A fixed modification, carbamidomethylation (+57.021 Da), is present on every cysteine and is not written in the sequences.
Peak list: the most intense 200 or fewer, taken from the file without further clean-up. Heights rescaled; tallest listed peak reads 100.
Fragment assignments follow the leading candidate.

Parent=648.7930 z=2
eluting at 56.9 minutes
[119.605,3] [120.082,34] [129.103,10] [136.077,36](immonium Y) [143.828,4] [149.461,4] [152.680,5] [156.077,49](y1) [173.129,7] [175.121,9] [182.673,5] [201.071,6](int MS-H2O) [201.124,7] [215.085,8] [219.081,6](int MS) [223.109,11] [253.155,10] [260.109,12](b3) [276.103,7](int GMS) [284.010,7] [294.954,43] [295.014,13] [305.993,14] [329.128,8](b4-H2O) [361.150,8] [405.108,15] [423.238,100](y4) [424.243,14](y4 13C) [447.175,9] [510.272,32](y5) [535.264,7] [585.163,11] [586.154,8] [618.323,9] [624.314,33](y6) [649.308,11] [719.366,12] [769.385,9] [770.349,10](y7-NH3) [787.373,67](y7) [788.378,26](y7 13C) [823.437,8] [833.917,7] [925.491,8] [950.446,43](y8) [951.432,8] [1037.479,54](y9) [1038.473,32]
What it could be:
1) AGMSYYNSPGLH (very strong)
Elemental formula: C57H81N15O18S | Explained intensity: 58% | Bond coverage: 7 of 11 | Neutral mass: 1295.571 Da

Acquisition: Species sampled: Homo sapiens. Fragmentation by HCD.